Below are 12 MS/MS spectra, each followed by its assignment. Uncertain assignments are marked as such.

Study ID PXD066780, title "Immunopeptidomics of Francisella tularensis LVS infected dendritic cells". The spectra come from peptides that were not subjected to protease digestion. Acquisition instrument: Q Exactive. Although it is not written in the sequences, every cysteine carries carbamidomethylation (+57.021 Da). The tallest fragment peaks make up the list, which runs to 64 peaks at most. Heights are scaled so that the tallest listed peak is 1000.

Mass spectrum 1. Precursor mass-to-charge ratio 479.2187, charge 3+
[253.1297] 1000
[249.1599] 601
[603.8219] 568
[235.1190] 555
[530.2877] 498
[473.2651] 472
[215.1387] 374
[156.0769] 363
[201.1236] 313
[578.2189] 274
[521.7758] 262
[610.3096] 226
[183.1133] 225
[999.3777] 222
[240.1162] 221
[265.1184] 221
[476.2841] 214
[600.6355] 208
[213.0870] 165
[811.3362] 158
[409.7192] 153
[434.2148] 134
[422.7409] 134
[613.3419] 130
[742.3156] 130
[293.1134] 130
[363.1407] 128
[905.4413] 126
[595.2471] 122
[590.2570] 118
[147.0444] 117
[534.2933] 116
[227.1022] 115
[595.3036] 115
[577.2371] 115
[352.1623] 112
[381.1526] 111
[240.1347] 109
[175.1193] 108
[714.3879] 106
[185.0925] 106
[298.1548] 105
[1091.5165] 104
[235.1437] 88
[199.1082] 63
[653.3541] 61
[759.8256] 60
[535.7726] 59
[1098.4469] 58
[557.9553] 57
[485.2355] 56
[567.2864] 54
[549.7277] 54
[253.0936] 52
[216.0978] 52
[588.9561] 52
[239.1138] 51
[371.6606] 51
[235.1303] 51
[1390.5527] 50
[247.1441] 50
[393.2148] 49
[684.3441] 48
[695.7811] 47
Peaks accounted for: -
Best candidate: not identified

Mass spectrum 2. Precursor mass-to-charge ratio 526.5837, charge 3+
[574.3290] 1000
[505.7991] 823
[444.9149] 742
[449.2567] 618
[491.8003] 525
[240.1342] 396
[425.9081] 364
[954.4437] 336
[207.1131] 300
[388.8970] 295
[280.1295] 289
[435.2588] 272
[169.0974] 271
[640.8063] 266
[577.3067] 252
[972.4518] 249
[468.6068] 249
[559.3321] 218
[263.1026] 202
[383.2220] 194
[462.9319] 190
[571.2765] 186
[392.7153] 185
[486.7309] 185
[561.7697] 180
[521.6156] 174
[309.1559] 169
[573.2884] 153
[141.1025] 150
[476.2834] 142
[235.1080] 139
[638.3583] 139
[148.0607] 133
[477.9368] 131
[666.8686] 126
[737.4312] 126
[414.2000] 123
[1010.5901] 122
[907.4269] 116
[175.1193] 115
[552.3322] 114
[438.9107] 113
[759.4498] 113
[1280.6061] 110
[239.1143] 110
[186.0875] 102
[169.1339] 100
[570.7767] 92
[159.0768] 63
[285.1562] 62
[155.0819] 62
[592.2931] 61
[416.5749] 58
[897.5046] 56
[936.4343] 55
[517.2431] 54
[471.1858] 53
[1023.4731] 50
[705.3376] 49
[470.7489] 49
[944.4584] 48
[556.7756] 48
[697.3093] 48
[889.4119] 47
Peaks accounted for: -
Best candidate: not identified

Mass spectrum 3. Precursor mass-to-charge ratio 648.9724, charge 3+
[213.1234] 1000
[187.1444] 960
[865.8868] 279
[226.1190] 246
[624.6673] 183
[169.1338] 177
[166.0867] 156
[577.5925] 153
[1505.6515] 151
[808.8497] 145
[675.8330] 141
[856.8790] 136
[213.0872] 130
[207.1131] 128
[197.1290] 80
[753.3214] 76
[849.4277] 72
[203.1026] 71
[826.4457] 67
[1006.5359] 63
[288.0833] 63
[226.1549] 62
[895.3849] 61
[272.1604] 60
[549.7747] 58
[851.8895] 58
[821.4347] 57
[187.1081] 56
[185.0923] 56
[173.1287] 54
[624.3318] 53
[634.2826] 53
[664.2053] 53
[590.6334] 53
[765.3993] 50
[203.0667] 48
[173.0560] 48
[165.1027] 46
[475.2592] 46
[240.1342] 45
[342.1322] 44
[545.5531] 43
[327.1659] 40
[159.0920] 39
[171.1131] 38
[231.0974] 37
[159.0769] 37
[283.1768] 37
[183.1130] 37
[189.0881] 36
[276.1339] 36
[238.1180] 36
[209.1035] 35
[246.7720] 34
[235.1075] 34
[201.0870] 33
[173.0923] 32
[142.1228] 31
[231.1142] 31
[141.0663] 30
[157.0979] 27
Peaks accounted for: -
Best candidate: none found

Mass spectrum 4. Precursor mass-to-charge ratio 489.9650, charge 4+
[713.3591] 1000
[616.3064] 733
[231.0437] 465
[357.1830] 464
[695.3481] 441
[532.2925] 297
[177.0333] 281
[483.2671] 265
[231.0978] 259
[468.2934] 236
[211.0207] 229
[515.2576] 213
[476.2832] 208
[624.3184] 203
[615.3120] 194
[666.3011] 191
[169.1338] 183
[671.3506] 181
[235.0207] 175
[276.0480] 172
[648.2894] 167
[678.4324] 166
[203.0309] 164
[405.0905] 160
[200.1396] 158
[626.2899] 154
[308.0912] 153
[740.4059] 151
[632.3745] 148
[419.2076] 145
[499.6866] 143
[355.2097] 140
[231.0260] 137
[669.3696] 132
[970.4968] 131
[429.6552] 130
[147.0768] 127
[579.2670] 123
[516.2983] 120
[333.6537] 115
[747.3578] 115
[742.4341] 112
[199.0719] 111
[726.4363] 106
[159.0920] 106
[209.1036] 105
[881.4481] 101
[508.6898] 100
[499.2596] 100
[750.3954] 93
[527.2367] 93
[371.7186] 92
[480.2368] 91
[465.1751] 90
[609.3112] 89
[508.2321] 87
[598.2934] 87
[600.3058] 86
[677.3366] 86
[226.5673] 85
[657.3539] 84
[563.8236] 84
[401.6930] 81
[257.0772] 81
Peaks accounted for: -
Best candidate: none found

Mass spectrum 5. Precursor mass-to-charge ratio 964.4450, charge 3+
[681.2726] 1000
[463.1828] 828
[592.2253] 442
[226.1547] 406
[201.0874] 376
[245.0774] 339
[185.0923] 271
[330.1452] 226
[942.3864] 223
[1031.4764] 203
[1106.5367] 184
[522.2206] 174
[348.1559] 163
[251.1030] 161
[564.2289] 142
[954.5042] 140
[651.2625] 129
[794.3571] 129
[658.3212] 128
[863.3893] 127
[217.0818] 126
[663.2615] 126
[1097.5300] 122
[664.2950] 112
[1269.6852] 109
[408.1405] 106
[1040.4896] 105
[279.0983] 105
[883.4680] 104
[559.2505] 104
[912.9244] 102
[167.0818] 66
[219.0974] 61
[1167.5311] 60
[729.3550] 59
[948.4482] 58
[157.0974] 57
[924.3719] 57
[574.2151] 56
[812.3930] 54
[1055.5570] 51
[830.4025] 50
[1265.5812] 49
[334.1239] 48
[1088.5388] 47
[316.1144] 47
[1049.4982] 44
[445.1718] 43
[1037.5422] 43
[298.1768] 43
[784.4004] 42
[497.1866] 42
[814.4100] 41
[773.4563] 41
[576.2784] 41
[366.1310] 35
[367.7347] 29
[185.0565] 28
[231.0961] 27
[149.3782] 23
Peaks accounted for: -
Best candidate: no peptide assigned

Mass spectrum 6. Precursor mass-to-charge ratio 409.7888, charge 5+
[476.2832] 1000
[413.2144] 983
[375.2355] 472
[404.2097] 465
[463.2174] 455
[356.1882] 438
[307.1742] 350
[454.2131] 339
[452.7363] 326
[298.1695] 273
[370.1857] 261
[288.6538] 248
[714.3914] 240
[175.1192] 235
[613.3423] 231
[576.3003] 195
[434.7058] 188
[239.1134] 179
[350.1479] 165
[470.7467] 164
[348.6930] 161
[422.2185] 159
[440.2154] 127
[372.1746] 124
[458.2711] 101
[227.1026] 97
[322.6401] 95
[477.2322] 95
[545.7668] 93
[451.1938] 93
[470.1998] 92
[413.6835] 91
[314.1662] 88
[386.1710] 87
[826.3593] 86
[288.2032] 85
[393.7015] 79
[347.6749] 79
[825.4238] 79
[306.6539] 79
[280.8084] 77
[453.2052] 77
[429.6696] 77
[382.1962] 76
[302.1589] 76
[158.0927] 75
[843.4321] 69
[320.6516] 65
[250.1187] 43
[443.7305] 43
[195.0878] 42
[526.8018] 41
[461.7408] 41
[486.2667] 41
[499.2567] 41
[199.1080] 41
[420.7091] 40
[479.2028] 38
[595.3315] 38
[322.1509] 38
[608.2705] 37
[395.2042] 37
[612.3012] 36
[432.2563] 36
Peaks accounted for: 175.12 -> y1 +R; 288.20 -> y2 +L; 375.24 -> y3 +S; 595.33 -> y5 +GY; 298.17 -> y5^2; 404.21 -> y7^2 +DP; 195.09 -> b2 +GH; 322.64 -> b7^2; 372.17 -> b8^2 +V; 158.09 -> y1-NH3; 395.20 -> y7-H2O^2; 314.17 -> a3
Best candidate: GHFAGSSVTFSCDPGYSLR 75%

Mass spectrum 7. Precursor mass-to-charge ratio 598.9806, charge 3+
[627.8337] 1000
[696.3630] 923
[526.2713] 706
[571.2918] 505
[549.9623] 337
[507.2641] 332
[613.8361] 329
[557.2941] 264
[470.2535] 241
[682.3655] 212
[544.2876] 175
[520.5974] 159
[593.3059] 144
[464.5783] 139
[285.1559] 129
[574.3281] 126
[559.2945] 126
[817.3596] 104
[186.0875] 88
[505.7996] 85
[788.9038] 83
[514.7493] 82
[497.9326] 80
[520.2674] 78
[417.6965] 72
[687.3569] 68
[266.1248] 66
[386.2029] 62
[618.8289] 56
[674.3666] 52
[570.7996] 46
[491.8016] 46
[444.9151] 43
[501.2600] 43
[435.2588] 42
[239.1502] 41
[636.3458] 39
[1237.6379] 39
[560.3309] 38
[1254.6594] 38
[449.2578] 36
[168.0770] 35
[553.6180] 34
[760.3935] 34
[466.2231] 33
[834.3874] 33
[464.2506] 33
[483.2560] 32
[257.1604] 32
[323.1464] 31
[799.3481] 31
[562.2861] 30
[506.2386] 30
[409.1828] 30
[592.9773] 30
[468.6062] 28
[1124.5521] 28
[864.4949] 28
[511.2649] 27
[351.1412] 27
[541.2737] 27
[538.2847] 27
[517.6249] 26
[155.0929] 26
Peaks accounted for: -
Best candidate: no peptide assigned

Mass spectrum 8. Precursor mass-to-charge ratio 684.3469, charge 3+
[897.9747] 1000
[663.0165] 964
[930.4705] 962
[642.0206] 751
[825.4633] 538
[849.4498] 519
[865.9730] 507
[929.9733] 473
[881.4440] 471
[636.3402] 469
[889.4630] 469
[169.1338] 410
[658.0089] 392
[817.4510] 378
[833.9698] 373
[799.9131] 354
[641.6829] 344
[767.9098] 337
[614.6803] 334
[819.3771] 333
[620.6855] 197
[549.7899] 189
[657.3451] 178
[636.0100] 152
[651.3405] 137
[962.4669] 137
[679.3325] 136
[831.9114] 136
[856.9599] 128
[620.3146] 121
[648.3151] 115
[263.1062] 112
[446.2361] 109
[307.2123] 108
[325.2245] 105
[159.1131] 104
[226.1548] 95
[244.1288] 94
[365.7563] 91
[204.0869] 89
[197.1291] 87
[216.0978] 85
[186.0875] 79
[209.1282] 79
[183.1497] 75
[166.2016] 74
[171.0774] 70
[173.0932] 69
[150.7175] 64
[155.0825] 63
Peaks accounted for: -
Best candidate: unassigned

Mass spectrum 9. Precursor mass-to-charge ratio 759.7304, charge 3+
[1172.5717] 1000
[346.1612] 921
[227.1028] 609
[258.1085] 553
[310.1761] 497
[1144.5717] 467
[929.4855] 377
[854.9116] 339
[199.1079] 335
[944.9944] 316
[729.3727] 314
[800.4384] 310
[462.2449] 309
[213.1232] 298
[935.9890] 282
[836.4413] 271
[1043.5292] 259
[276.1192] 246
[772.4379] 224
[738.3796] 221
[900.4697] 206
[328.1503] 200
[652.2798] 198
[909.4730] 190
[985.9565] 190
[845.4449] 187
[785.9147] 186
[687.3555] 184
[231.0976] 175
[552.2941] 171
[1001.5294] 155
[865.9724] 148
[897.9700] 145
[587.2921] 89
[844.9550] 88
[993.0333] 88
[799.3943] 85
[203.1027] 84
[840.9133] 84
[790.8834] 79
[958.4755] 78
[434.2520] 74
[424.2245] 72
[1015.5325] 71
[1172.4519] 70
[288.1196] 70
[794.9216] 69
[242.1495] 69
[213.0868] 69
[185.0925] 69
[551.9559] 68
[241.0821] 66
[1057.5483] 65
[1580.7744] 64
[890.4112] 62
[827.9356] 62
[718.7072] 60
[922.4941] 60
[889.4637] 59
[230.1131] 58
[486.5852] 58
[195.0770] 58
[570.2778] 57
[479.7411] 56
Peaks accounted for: 276.12 -> y2 +QE; 227.10 -> b2 +EP; 738.38 -> b13^2; 794.92 -> b14^2 +I; 845.44 -> b15^2 +T; 909.47 -> b16^2 +Q; 944.99 -> b17^2 +A; 1001.53 -> b18^2 +L; 258.11 -> y2-H2O; 729.37 -> b13-H2O^2; 785.91 -> b14-H2O^2; 836.44 -> b15-H2O^2; 900.47 -> b16-H2O^2; 935.99 -> b17-H2O^2; 199.11 -> a2
Best candidate: EPSKLKRSYSSPDITQALQE 90%
Calculated mass: 2276.1648 Da; Precursor mass error: +2.0 ppm; Taxon: Mus musculus

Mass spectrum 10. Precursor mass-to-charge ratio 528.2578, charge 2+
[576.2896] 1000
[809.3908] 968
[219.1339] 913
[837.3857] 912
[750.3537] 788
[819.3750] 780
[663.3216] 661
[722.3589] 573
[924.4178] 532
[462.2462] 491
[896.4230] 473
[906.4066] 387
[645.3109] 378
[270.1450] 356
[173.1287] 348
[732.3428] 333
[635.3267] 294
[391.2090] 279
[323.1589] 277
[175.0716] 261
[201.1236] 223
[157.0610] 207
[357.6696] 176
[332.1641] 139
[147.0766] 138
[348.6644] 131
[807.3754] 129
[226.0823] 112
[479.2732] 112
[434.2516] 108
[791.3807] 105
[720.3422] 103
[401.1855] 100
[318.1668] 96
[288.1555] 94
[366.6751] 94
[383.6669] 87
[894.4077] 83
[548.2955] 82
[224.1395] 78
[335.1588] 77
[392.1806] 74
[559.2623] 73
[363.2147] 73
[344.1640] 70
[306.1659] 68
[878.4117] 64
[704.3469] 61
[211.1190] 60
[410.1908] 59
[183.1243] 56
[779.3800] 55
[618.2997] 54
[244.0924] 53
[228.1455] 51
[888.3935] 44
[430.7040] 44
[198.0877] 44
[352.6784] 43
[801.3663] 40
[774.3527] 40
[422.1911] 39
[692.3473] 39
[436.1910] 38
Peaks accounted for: -
Best candidate: no reliable match

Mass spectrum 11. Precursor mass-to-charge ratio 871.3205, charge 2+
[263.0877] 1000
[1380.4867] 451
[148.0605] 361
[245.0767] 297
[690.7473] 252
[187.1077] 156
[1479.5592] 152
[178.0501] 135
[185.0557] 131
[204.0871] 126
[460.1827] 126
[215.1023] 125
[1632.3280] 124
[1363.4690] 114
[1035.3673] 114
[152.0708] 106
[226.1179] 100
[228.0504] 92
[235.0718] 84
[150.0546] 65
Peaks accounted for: -
Best candidate: unassigned

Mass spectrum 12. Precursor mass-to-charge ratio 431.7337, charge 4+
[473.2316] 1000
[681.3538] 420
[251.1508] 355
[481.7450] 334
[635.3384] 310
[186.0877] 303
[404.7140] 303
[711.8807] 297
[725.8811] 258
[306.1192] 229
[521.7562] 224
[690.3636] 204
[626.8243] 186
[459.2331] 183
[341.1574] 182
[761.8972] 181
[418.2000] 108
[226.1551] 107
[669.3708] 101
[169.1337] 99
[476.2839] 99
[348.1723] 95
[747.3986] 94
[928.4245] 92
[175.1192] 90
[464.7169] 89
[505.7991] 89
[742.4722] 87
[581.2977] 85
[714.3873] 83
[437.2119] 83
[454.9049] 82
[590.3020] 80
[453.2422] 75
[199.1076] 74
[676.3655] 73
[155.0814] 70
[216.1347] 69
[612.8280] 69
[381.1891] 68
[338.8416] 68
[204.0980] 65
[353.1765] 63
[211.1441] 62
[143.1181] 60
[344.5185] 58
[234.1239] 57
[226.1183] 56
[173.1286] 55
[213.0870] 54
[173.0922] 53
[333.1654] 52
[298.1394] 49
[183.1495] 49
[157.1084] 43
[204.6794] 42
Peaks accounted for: 173.09 -> y2 +PG; 676.37 -> y12^2; 711.88 -> y13^2 +A; 747.40 -> y14^2 +A; 690.36 -> b12^2; 725.88 -> b13^2 +A; 213.09 -> b2-H2O; 612.83 -> b11-H2O^2; 681.35 -> b12-H2O^2
Best candidate: ETAAERTLRTLHATPG 90%
Calculated mass: 1722.9013 Da; Precursor mass error: +2.5 ppm; Taxon: Mus musculus